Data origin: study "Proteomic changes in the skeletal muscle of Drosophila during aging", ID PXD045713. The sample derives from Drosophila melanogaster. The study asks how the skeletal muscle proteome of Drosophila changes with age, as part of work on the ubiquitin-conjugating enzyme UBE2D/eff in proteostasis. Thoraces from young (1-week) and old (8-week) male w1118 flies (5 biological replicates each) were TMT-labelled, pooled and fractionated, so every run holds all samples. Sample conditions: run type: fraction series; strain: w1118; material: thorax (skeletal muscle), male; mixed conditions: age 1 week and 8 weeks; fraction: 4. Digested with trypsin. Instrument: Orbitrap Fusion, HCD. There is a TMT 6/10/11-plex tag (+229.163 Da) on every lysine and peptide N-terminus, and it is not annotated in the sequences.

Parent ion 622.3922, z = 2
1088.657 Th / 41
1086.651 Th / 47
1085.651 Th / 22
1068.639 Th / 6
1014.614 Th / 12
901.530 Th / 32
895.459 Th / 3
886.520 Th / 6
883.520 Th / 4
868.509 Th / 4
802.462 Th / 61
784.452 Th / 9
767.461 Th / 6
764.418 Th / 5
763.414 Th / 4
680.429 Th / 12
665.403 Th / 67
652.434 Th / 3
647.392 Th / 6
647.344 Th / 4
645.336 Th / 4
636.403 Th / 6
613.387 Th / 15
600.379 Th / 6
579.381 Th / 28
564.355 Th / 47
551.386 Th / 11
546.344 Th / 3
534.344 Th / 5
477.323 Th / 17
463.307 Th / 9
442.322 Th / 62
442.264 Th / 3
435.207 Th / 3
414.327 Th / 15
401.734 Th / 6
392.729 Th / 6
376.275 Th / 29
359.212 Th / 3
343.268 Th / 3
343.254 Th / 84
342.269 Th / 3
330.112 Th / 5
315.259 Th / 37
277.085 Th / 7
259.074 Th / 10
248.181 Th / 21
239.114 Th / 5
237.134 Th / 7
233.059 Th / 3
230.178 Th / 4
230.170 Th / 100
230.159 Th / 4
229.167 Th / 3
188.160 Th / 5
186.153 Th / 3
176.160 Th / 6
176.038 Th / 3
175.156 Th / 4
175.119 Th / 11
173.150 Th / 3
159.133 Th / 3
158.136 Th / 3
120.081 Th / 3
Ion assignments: y1 at 376.28, y2 at 477.32, y3 at 564.36, y4 at 665.40, y5 at 802.46, y5^2+ at 401.73, y6 at 901.53, b1 at 343.25, b2 at 442.32, b3 at 579.38, b4 at 680.43, b5 at 767.46, b6 at 868.51, y3-H2O at 546.34, y4-H2O at 647.39, y5-H2O at 784.45, y5-H2O^2+ at 392.73, y6-H2O at 883.52, y6-H2O^2+ at 442.26, a1 at 315.26, a2 at 414.33, a3 at 551.39, a4 at 652.43, parent-H2O^2+ at 613.39, VH internal at 237.13, HT internal at 239.11, whole tag at 230.17
Top hit: LVHTSTK [0.99]
Modifications: only the fixed ones | Matched intensity: 70% | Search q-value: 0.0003 | Source protein: Multifunctional fusion protein (P5CDh1, Q8T3P0) | Species: Drosophila melanogaster | Measured neutral mass: 1242.770 Da